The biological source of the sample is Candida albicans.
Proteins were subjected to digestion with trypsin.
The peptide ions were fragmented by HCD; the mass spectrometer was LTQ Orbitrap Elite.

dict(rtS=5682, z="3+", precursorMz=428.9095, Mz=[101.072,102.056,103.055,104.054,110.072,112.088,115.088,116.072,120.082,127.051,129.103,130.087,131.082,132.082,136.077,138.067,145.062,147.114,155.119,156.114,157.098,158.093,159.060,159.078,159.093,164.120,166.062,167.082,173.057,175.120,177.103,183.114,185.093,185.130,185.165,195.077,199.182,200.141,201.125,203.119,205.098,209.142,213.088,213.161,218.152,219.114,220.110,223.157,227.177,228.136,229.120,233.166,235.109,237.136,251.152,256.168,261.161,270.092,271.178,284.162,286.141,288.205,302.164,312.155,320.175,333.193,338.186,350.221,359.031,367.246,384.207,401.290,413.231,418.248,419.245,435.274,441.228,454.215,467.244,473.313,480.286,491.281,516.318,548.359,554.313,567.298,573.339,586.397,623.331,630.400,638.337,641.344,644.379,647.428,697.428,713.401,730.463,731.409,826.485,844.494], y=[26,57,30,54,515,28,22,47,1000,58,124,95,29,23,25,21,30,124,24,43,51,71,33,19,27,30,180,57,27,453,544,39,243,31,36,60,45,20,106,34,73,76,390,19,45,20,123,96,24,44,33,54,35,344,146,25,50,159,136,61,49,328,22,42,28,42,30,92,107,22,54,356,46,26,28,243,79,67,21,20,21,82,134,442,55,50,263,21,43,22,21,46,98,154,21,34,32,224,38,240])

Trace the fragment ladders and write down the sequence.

Charge 3+ and m/z 428.9095 put the neutral mass of the precursor at 1283.707 Da.

The y-ion series, read from the C-terminus, with a start of 19.018 (water plus a proton):
y1 175.120: +156.102 = R
y2 288.205: +113.085 = L/I
y3 401.290: +113.085 = L/I
y4 516.318: +115.028 = D
y5 573.339: +57.021 = G
y6 644.379: +71.040 = A
y7 731.409: +87.030 = S
y8 844.494: +113.085 = L/I
Subtracting the last y ion from MH+: 440.22 = residues not identified by this step

b-ion ladder, read starting at the N-terminus, from a single proton (1.007):
b2 205.098: +204.091 = perhaps F + G (order unknown)
b4 441.228: +236.130 = perhaps H + V (order unknown)
b5 554.313: +113.085 = L/I
b6 641.344: +87.031 = S

What the steps support is [gap 204.091][gap 236.130]LSAGDLLR; they leave the rest open. Any L could be I.

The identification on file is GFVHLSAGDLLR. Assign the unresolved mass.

Gap 204.091 -> GF (204.090)
Gap 236.130 -> VH (236.127)
The whole peptide comes to 1283.699 Da, against 1283.707 measured.

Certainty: 99%
Fragment matches: 175.120 y1, 288.205 y2, 401.290 y3, 516.318 y4, 573.339 y5, 644.379 y6, 731.409 y7, 844.494 y8, 491.281 y9^2+, 205.098 b2, 441.228 b4, 554.313 b5, 641.344 b6, 158.093 y1-NH3, 271.178 y2-NH3, 713.401 y7-H2O, 826.485 y8-H2O, 623.331 b6-H2O, 177.103 a2, 413.231 a4, 131.082 int. SA-CO, 145.062 int. GD-CO, 159.078 int. SA, 173.057 int. GD, 183.114 int. LS-H2O, 199.182 int. LL-CO, 201.125 int. LS, 209.142 int. VH-CO, 223.157 int. HL-CO, 227.177 int. LL, 229.120 int. DL, 237.136 int. VH, 251.152 int. HL, 286.141 int. GDL, 320.175 int. HLS-H2O, 338.186 int. HLS, 350.221 int. VHL, 384.207 int. FVH, 110.072 Imm-H, 112.088 Imm-R-NH3, 120.082 Imm-F